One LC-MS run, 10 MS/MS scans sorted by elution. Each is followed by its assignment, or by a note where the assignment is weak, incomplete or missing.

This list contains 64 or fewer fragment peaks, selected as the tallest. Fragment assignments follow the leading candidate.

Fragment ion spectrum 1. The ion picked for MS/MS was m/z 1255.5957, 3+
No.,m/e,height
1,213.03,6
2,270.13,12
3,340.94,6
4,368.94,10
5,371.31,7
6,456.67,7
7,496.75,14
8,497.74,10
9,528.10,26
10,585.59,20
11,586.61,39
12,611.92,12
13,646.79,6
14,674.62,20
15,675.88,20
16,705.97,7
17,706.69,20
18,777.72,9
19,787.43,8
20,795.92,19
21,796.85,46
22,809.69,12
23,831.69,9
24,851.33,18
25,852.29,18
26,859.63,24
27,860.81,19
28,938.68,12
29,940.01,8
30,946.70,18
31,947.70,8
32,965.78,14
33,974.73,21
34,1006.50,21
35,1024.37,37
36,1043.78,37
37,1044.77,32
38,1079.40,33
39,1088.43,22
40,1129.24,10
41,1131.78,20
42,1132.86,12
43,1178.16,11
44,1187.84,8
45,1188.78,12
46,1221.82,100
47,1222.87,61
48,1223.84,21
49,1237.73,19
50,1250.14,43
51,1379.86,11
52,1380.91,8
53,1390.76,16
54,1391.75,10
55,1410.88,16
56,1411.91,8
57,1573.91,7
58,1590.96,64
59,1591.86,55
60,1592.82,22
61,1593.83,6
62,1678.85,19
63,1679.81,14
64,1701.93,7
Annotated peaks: 371.31 = y3-H2O | 585.59 = y5 | 674.62 = b6 | 809.69 = y7 | 859.63 = b8 | 938.68 = y8 | 946.70 = b9 | 947.70 = b9 13C | 1043.78 = y20(2+) | 1131.78 = b12 | 1132.86 = b12 13C | 1187.84 = y23(2+) | 1188.78 = b13 | 1221.82 = y11 | 1222.87 = y11 13C | 1379.86 = y13 | 1380.91 = y13 13C | 1390.76 = b15 | 1391.75 = b15 13C | 1590.96 = y15 | 1678.85 = b18 | 1679.81 = b18 13C | 1701.93 = y16-NH3
Peptide: NRNAAFGQSGGAGSDSNSPGNVQPNSAPSVESHPVLEK with an M+1 precursor
Probability: 0.60
Close rivals: NRNAAFGQSGGAGSDSN[Deamidated]SPGNVQPNSAPSVESHPVLEK (confidence 0.20)

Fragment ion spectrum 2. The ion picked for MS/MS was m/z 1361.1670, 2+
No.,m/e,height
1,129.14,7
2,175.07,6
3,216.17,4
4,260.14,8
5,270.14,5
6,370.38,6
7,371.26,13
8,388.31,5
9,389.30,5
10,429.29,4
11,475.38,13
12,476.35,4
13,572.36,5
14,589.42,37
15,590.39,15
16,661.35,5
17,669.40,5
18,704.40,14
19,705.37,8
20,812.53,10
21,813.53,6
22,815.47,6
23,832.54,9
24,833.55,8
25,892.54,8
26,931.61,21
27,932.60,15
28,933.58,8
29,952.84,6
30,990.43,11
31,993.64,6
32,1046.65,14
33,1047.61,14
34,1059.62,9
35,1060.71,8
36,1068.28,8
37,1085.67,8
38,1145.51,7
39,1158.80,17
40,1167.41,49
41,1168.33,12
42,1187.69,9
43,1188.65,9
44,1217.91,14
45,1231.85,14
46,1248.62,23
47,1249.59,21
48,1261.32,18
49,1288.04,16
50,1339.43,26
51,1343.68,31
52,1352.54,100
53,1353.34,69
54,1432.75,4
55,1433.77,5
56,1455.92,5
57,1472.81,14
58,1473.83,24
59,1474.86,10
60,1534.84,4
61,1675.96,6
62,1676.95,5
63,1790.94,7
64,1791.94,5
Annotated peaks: 129.14 = y1-H2O | 260.14 = y2 or a3 | 270.14 = b3-H2O | 370.38 = y3-H2O | 371.26 = b4-H2O | 388.31 = y3 | 389.30 = b4 | 475.38 = y4 | 476.35 = y4 13C | 572.36 = y5-NH3 | 589.42 = y5 | 590.39 = y5 13C | 704.40 = y6 | 705.37 = y6 13C | 815.47 = y7-NH3 | 832.54 = y7 | 931.61 = y8 | 932.60 = y8 13C | 952.84 = y17(2+) | 1046.65 = y9 | 1167.41 = b22(2+) | 1187.69 = b11 | 1248.62 = y11 | 1249.59 = y11 13C | 1455.92 = b14-NH3 | 1472.81 = b14
Peptide: ISSTPTTETIRGIDSDDVQDNSQLK with an M+1 precursor
Probability: 0.40
Close rivals: ISSTPTTETIRGIDSDDVQDN[Deamidated]SQLK (confidence 0.35); ISSTPTTETIRGIDSDDVQ[Deamidated]DNSQLK (confidence 0.20)

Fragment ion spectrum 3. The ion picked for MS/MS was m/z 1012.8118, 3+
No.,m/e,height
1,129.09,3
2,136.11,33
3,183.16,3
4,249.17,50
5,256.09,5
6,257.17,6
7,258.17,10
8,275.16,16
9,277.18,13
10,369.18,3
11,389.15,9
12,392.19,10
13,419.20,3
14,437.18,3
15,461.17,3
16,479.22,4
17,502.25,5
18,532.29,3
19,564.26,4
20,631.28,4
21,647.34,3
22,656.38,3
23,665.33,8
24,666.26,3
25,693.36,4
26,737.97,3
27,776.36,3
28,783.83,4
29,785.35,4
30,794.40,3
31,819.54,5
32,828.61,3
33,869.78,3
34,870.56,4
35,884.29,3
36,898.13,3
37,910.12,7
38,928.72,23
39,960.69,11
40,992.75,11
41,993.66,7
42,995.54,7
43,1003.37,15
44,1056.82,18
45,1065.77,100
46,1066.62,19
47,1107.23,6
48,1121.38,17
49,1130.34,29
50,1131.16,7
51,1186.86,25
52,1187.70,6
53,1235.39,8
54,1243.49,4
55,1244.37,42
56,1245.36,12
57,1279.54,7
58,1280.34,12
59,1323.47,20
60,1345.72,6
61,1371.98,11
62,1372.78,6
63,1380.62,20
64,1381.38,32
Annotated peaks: 129.09 = y1-H2O | 136.11 = imm Y | 249.17 = a2 | 257.17 = y2-H2O | 258.17 = y2-NH3 | 275.16 = y2 | 277.18 = b2 | 392.19 = b3 | 461.17 = b4-H2O | 479.22 = b4 | 532.29 = b5-H2O | 564.26 = y4 | 647.34 = b6-H2O | 665.33 = b6 | 666.26 = b6 13C | 693.36 = y5 | 737.97 = y11(2+) | 910.12 = y14(2+) | 960.69 = y15(2+) | 1056.82 = y17-H2O(2+) | 1065.77 = y17(2+) | 1121.38 = y18-H2O(2+) or y18-NH3(2+) | 1130.34 = y18(2+) | 1186.86 = y19(2+) | 1244.37 = y20(2+) | 1279.54 = y21(2+) | 1323.47 = y22(2+) | 1345.72 = y10 | 1380.62 = y23(2+)
Peptide: YIDSADLEPITSQEEPVRYHEAW[Dioxidation]QK
Probability: 0.85

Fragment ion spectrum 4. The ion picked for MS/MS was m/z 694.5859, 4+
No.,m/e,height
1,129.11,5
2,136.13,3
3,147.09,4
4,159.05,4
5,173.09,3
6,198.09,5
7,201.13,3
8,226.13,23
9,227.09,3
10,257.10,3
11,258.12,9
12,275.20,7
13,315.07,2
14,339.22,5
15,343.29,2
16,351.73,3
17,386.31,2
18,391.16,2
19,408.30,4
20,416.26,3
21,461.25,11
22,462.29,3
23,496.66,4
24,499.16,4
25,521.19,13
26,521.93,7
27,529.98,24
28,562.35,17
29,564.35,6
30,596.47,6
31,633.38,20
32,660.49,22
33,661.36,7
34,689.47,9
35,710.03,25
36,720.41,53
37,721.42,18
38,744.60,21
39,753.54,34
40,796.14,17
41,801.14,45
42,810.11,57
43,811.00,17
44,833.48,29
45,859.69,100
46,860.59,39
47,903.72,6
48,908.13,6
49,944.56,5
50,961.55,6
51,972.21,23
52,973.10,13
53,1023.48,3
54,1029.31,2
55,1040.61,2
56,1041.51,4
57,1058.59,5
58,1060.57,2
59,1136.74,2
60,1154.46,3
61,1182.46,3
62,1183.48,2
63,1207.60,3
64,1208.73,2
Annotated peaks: 147.09 = y1 | 258.12 = a2 or y2-NH3 | 275.20 = y2 | 461.25 = y4 | 462.29 = y4 13C | 529.98 = y10(2+) | 562.35 = y5 | 633.38 = y6 | 660.49 = b8(2+) | 710.03 = b9(2+) | 720.41 = y7 | 721.42 = y7 13C | 744.60 = b10-H2O(2+) | 753.54 = b10(2+) | 801.14 = b11-H2O(2+) | 810.11 = b11(2+) | 833.48 = y8 | 859.69 = b12(2+) | 908.13 = b13(2+) | 944.56 = y9-NH3 | 961.55 = y9 | 972.21 = b14(2+) | 1040.61 = y10-H2O | 1058.59 = y10 | 1182.46 = b7 | 1183.48 = b7 13C
Peptide: RENFC[Glutathione]NIHVSLVPQLSATGEQK
Probability: 0.80

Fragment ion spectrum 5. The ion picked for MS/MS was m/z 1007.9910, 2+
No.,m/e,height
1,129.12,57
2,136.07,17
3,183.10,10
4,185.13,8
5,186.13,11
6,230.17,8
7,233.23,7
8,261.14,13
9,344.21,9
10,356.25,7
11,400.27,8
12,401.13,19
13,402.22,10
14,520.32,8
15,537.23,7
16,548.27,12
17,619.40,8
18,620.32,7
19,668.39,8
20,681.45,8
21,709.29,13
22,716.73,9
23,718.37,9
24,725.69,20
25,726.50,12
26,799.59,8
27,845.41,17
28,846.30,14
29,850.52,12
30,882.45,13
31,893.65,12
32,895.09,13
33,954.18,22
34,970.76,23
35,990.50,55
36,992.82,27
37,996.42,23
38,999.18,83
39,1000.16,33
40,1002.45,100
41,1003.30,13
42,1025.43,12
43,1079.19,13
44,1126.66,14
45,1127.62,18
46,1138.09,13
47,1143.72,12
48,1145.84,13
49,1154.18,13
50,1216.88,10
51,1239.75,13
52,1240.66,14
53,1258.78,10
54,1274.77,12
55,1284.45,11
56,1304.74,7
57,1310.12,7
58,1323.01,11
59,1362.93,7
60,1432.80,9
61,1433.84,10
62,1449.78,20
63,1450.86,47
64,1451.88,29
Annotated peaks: 129.12 = y1-H2O | 136.07 = imm Y | 230.17 = b2 | 261.14 = y2 | 344.21 = b3-NH3 | 400.27 = b4-H2O | 401.13 = b4-NH3 | 537.23 = a5 | 548.27 = b5-NH3 | 619.40 = y5 | 725.69 = y12(2+) | 845.41 = y7-NH3 | 1025.43 = y8 | 1126.66 = y9 | 1239.75 = y10 | 1432.80 = y12-NH3 | 1433.84 = y12-NH3 13C | 1449.78 = y12
Peptide: QTMGFPLLTYQDRSDNK with an M+1 precursor
Probability: 0.90

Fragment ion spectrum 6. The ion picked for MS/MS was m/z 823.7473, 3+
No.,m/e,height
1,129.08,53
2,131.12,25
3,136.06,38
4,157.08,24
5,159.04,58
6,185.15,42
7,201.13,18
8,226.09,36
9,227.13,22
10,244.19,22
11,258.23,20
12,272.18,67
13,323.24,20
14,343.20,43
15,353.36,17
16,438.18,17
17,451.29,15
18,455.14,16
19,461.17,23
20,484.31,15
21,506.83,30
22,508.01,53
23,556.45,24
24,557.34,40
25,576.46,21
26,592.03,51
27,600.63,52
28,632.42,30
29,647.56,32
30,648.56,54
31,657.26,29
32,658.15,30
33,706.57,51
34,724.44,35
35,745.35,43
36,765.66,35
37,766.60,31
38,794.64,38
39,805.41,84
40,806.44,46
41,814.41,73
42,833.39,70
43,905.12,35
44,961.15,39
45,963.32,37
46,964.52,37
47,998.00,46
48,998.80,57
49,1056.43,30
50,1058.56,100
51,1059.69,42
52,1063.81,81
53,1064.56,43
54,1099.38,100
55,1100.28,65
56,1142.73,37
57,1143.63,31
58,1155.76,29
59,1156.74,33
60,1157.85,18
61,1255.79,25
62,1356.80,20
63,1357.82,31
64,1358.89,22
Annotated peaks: 129.08 = y1-H2O | 131.12 = a2 | 136.06 = imm Y | 244.19 = a3 | 258.23 = y2-NH3 | 272.18 = b3 | 343.20 = b4 | 461.17 = y3 | 632.42 = a7 | 745.35 = b14(2+) | 794.64 = y6 or y21(3+) | 905.12 = y15(2+) | 998.00 = y17(2+) | 1063.81 = y18(2+) | 1099.38 = y19(2+) | 1142.73 = y9 | 1143.63 = y9 13C | 1155.76 = y20(2+) | 1255.79 = y10 | 1356.80 = y11
Peptide: SALAMADSDHLTIYNAYLGWKK with an M+1 precursor
Probability: 0.99

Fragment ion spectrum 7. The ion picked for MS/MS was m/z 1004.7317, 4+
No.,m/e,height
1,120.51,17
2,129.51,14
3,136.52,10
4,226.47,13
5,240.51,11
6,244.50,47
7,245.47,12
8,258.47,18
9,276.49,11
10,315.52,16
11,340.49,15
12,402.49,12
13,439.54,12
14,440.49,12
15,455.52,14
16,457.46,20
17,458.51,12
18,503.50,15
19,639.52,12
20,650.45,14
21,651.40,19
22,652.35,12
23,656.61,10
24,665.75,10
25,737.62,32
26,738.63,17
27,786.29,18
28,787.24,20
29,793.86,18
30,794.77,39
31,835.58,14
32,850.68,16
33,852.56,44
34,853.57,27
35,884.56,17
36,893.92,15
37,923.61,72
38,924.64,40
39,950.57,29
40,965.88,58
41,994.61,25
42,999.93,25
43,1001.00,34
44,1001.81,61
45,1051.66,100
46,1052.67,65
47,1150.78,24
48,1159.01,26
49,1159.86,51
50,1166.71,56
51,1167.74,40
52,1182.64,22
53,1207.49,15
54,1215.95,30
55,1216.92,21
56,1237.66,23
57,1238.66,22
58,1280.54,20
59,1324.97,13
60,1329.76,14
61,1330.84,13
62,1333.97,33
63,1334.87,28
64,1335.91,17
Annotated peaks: 244.50 = y2 | 402.49 = y4 | 457.46 = b4 | 503.50 = y5 | 639.52 = a6 | 650.45 = y6 | 665.75 = b12(2+) | 737.62 = y7 | 738.63 = y7 13C | 850.68 = b15(2+) | 852.56 = y8 | 853.57 = y8 13C | 923.61 = y9 | 924.64 = y9 13C | 994.61 = y10 | 1051.66 = y11 | 1052.67 = y11 13C | 1166.71 = y12 | 1167.74 = y12 13C | 1182.64 = b11 | 1215.95 = y24(2+) | 1237.66 = y13 | 1238.66 = y13 13C | 1280.54 = y25(2+) | 1324.97 = b24-H2O(2+) | 1329.76 = b12 | 1330.84 = b12 13C | 1333.97 = b24(2+)
Peptide: EKAQPLEDLASFQELSQTPGHTEELAN[Deamidated]GAADSFTSAPK
Probability: 0.80

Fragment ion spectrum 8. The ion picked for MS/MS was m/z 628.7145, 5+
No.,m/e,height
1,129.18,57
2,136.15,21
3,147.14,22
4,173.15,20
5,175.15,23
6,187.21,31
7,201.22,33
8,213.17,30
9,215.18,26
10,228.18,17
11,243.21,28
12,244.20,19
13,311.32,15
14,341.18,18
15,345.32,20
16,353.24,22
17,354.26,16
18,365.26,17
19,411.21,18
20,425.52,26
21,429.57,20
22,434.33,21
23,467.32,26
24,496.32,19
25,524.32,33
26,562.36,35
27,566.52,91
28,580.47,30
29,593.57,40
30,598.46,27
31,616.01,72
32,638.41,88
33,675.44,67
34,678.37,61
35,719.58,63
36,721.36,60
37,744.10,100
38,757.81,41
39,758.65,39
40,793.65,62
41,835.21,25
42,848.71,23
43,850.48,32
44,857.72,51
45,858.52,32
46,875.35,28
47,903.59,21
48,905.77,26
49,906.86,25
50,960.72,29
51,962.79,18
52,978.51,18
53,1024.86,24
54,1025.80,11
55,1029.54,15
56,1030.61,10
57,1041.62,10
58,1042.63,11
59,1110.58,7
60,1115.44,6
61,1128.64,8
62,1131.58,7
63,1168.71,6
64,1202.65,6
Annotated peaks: 129.18 = y1-H2O | 136.15 = imm Y | 147.14 = y1 | 201.22 = y2-NH3 | 365.26 = y3 | 411.21 = b4 | 496.32 = a5 | 524.32 = b5 | 638.41 = b6 | 721.36 = y6 | 850.48 = b8 | 858.52 = y7 | 875.35 = y14(2+) | 978.51 = b9 | 1024.86 = y17(2+)
Peptide: SGEHLNPDQLEAVEKYEEVLHNLEFAK with an M+1 precursor
Probability: 0.99

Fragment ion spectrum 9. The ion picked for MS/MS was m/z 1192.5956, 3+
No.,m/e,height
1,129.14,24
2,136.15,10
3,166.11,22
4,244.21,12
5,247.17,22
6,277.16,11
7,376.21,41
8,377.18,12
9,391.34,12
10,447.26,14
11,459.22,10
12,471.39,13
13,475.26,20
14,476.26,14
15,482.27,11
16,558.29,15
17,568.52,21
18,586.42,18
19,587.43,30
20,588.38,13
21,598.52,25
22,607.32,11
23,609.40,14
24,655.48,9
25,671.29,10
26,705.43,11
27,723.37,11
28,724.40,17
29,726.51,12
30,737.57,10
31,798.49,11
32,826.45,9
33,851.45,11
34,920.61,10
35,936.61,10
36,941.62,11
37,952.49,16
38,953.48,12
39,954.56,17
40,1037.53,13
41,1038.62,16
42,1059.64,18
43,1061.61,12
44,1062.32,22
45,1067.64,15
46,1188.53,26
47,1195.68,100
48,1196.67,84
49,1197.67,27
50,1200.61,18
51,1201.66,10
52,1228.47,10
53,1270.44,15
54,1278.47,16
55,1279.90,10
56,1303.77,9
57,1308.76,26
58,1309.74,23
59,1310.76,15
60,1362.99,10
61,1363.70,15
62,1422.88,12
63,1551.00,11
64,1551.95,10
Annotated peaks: 129.14 = y1-H2O | 136.15 = imm Y | 244.21 = y2 | 247.17 = b2 | 376.21 = b3 | 377.18 = b3 13C | 391.34 = y3 | 447.26 = a4 | 475.26 = b4 | 558.29 = b5-H2O | 587.43 = y5 | 588.38 = y5 13C | 598.52 = y11(2+) | 705.43 = b6-H2O | 723.37 = b6 | 724.40 = y6 | 851.45 = b7 | 954.56 = y8 | 1037.53 = b9 | 1067.64 = y30(3+) | 1188.53 = y23(2+) | 1195.68 = y11 | 1196.67 = y11 13C | 1200.61 = b10 | 1201.66 = b10 13C | 1270.44 = y24(2+) | 1308.76 = y12 | 1309.74 = y12 13C | 1551.00 = y14 | 1551.95 = y14 13C
Peptide: VM[Oxidation]EVTFQGEYPATLVSQ[Deamidated]GAEIIPSGTEHPVFPK
Probability: 0.15
Close rivals: VM[Oxidation]EVTFQGEYPATLVSQGAEIIPSGTEHPVFPK with an M+1 precursor (confidence 0.10)

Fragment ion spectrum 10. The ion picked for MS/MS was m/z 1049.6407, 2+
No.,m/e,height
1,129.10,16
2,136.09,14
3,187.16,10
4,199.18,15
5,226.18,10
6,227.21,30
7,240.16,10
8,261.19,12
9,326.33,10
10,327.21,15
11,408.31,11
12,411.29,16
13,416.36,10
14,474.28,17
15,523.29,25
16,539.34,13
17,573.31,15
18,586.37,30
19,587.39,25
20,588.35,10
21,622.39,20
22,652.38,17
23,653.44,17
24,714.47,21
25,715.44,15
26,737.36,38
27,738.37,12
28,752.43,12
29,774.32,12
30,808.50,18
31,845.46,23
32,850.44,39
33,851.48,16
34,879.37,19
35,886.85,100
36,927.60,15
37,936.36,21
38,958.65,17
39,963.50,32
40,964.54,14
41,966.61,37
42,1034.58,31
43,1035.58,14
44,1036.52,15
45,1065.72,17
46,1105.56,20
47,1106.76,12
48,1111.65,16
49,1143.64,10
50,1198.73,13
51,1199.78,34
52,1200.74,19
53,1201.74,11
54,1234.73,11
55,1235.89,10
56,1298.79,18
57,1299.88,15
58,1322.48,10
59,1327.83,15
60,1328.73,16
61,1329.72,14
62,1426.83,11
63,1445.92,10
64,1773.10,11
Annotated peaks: 129.10 = y1-H2O | 199.18 = a2 | 227.21 = b2 | 326.33 = b3 | 474.28 = y4 | 652.38 = b6 | 714.47 = y14-H2O(2+) | 845.46 = y8 | 886.85 = y17(2+) | 927.60 = a9 | 958.65 = y9 | 1111.65 = a11 | 1199.78 = y12 | 1200.74 = y12 13C | 1234.73 = b12-H2O | 1235.89 = b12-H2O 13C | 1298.79 = y13 | 1299.88 = y13 13C | 1445.92 = y14
Peptide: ILVPTQFVGAIIGKEGLTIK with an M+1 precursor
Probability: 0.90

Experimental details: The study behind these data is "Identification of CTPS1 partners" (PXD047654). The sample analysed here came from Homo sapiens. Conditions of this sample: strain: HEK293T; material: cells; extract: GFP-Trap immunoprecipitate, on-bead tryptic digest. The protein sample was treated with trypsin for digestion. Instrument = Orbitrap Fusion; fragmentation = HCD. MS2 resolution: low (0.5 m/z tolerance).